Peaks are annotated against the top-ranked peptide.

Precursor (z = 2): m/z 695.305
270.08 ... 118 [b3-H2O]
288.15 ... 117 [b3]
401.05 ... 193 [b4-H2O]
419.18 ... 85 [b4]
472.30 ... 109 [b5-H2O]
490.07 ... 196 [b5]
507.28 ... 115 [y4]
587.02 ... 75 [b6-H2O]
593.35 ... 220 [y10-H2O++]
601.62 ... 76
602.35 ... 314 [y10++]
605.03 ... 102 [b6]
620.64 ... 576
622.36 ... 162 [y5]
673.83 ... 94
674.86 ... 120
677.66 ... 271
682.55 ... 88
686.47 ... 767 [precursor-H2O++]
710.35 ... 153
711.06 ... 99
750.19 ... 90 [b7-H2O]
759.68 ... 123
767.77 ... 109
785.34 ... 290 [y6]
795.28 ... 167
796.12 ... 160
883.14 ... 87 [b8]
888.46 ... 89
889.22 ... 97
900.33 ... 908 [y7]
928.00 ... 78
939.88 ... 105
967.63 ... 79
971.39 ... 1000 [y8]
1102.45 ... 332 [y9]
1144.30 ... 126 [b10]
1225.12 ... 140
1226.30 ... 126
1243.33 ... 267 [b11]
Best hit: DATMADYDNFVK (near certain)
PTMs: none | Molecular formula: C60H88N14O22S | Calculated mass: 1388.5918 Da | Bond coverage: 9 of 11 | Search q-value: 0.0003 | Protein match: Methyltransferase (mtgB, A0A1F2PLH1) | Species: Acetobacterium wieringae | Neutral mass: 1388.595 Da

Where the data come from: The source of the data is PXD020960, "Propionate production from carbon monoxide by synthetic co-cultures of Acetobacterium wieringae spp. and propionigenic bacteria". Species in the dataset: Acetobacterium wieringae and Anaerotignum neopropionicum DSM 3847. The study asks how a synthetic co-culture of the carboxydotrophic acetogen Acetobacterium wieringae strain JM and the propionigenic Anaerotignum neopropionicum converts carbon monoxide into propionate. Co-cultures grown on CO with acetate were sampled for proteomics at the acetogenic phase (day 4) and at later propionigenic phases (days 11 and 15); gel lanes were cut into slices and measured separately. Conditions of this sample: strain: Acetobacterium wieringae strain JM + Anaerotignum neopropionicum DSM 3847; material: cell pellet; treatment: carbon monoxide with 20 mM acetate; medium: basal medium with 1 mM formate, 0.1 g/L yeast extract, 20 mM acetate, CO/N2/CO2 (50:30:20) headspace; time: day 4; extract: SDS lysate, in-gel trypsin digest; fraction: gel slice 1. Cleavage enzyme: trypsin. Which instrument and fragmentation? LTQ Orbitrap and CID. Expect fragment mass errors of up to 0.5 m/z.